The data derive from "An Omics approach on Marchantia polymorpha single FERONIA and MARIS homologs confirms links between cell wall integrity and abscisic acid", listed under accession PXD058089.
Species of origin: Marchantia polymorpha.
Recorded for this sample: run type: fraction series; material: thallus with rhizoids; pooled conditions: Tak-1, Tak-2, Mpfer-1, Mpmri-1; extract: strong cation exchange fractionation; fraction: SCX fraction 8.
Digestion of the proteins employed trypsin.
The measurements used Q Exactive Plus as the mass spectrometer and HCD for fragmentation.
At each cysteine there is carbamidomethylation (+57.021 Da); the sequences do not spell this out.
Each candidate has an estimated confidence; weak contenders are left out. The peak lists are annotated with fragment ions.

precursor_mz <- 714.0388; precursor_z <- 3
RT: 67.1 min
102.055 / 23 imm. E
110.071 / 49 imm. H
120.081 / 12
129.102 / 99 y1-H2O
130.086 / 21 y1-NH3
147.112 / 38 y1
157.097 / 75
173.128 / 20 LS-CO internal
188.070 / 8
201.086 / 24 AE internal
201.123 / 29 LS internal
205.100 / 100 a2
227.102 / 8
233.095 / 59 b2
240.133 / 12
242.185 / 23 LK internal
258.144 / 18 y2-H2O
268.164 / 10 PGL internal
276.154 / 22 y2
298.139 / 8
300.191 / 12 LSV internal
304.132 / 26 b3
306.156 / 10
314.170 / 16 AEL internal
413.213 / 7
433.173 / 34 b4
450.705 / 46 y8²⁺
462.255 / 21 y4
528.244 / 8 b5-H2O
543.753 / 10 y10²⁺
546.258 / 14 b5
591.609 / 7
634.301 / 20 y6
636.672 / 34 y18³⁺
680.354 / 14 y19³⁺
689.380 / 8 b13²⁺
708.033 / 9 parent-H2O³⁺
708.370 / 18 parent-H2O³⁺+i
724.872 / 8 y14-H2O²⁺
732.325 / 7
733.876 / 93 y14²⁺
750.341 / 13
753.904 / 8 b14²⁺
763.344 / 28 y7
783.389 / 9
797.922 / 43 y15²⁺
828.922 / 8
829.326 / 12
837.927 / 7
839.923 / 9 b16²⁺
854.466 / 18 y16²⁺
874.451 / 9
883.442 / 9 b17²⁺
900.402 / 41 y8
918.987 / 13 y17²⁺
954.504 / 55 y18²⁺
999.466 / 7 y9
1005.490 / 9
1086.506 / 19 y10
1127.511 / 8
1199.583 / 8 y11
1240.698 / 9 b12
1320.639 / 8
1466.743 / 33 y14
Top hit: TMAELKPGLLSVHEGDSVEK 99%
PTMs: none
Calculated mass: 2139.0882 Da
Error: +3.0 ppm
Bond coverage: 16 of 19
Protein: ATP synthase F1 complex delta/epsilon subunit N-terminal domain-containing protein (Mp_7g19560, A0AAF6C1H2)
Protein positions: 116-135
Observed mass: 2139.095 Da
Order not shown by the fragments: P7-L9, G15-D16